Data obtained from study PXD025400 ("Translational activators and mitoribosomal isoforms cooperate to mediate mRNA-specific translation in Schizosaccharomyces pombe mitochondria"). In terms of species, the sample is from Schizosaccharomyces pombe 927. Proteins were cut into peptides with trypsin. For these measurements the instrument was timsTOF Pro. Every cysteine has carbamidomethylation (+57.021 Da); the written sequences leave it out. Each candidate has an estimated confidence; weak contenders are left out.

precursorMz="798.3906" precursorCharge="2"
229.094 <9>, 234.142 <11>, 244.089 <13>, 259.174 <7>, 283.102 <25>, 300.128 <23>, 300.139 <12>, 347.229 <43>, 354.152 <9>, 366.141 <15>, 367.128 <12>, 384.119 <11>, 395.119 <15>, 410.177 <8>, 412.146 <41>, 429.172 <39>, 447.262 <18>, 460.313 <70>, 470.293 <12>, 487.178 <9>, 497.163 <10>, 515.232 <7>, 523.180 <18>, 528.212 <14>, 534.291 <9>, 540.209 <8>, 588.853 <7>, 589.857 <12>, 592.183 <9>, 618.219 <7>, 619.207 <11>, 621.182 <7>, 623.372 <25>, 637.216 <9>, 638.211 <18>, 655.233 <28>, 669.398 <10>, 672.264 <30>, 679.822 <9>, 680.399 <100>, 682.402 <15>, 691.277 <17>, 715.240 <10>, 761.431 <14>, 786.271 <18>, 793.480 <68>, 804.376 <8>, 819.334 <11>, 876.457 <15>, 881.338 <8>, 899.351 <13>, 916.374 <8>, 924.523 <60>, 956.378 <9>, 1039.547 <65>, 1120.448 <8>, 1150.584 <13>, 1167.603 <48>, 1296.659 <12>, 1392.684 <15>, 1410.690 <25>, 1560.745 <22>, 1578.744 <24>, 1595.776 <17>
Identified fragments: 680.399 is y6; 460.313 is y4; 793.480 is y7; 1039.547 is y9; 924.523 is y8; 1167.603 is y10; 347.229 is y3; 412.146 is b4-NH3; 429.172 is b4; 672.264 is b6; 655.233 is b6-NH3; 1410.690 is y12; 623.372 is y5; 283.102 is b3-NH3; 300.128 is b3; 786.271 is b7-NH3; 447.262 is internal-LGYL; 1595.776 is p; 1392.684 is y12-H2O; 1150.584 is y10-NH3; 899.351 is b8-NH3; 1296.659 is y11; 234.142 is y2; 487.178 is internal-NEQD; 229.094 is internal-NN; 956.378 is b9-NH3; 540.209 is b5-NH3; 916.374 is b8
Candidates, best first:
#1 ANNEQDMLGYLISK, 0.99
Mods: none
Chemical formula: C68H110N18O24S
Monoisotopic mass: 1594.7661 Da
Bond coverage: 11 of 13
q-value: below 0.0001
From protein: Probable alpha-1,2-galactosyltransferase gmh2 (gmh2, Q09681)
Protein's organism: Schizosaccharomyces pombe